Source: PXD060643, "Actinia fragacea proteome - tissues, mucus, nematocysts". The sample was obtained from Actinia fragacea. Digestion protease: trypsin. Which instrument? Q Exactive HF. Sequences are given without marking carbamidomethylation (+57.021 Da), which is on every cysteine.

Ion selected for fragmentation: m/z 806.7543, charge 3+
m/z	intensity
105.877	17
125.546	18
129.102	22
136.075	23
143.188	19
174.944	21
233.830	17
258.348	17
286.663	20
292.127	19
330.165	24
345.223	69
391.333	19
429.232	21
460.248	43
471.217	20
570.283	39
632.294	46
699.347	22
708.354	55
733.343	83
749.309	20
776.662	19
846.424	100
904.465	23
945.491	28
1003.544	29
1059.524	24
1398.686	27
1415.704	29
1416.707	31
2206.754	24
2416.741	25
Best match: LTDVLAYQVPGTTNVLTGDN(deam)GIR - 0.99
Chemical formula: C105H172N28O37
Monoisotopic mass: 2417.2438 Da
Precursor error: -1.1 ppm
Intensity explained: 75%
Cleavages seen: 11 of 22
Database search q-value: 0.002
Precursor neutral mass: 2417.241 Da
Order not shown by the fragments: L1-D3, L5-Q8, P10-T13, G18-D19, G21-R23
Peaks accounted for: 136.075 is Imm-Y, 292.127 is int(YQ), 330.165 is b3, 345.223 is y3, 429.232 is b4, 460.248 is y4, 471.217 is int(PGTTN), 570.283 is int(PGTTNV), 632.294 is y6, 699.347 is y14-H2O²⁺, 708.354 is y14²⁺, 733.343 is y7, 846.424 is y8, 904.465 is b8, 945.491 is y9, 1003.544 is b9, 1059.524 is y10, 1398.686 is y14-NH3, 1415.704 is y14, 1416.707 is y14 iso1